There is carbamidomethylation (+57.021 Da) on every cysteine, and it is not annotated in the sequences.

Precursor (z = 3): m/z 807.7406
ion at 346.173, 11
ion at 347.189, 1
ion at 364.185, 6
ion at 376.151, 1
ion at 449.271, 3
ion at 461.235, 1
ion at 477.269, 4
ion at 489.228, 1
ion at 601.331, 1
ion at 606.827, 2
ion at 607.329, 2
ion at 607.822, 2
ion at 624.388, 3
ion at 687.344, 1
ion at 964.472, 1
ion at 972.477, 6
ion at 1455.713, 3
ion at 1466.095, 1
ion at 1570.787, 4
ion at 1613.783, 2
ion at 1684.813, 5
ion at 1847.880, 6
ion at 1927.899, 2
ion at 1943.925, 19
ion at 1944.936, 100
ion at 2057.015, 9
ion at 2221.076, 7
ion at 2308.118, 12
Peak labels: y(5) (624.388); y(10)(2+) (606.827); y(14) (1684.813); y(15) (1847.880); y(16) (1944.936); y(18) (2221.076); y(19) (2308.118); b(3) (364.185); b(4) (477.269); y(16)-NH3 (1927.899); y(16)-NH3(2+) (964.472); b(3)-H2O (346.173); a(4) (449.271); internal PYD (376.151); internal SYIP (461.235); internal IPYD (489.228); y(10)(2+) M+1 (607.329)
Sequence: LSYIPYDIEDSVECLPVRPR
Conf.: 90%
Also possible: -
Calculated mass: 2420.2046 Da | Precursor mass error: -1.9 ppm | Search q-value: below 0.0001 | Precursor neutral mass: 2420.200 Da

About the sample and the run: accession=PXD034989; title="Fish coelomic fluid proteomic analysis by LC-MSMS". Peptides were produced with trypsin as the protease. The peptides were measured on timsTOF Pro.